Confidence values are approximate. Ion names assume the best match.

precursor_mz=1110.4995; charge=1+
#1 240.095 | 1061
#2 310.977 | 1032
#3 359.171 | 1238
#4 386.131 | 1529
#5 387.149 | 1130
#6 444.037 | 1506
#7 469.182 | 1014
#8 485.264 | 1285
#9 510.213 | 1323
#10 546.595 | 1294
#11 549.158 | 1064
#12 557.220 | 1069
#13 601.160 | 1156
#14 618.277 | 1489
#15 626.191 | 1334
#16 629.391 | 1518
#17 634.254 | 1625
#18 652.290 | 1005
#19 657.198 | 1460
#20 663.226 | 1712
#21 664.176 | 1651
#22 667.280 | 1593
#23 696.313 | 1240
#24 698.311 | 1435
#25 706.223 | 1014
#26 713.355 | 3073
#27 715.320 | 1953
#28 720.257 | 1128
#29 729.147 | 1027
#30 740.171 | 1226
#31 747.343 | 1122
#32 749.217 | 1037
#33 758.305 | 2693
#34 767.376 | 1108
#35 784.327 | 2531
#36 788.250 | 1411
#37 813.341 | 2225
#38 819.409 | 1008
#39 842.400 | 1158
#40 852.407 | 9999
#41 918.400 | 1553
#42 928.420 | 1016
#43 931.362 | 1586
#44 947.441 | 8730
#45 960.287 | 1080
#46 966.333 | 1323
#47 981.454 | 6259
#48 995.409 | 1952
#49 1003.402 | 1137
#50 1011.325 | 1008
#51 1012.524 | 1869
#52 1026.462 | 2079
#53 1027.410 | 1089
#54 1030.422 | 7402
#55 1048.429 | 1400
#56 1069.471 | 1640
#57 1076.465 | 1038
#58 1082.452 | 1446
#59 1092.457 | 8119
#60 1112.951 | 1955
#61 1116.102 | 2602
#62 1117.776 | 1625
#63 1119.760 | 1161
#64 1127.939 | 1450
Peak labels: 387.149 = b3, 469.182 = b4-NH3, 696.313 = b6-NH3, 713.355 = b6, 842.400 = b7, 852.407 = y7, 981.454 = y8
Possible sequences:
1. EEQVARESY (confidence 0.99)
Modifications: none
Formula: C46H71N13O19
Error: -6.0 ppm
Matched intensity: 19%
Cleavages seen: 5 of 8
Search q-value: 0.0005
Source protein: OTU domain-containing protein 5 (OTUD5, Q96G74)
Position in protein: 399-407
Species: Homo sapiens
Observed mass: 1109.492 Da
Order taken from the database: V4-R6, S8-Y9

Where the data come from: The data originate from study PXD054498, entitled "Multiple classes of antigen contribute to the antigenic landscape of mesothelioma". The sample under study is from Homo sapiens. Recorded for this sample: material: pleural effusion cells; clinical group: epithelioid malignant pleural mesothelioma; extract: HLA class I peptides (W6/32 immunoprecipitation). Data were acquired on peptides that had not been treated with a protease. What were the spectra measured on? Bruker Daltonics timsTOF series.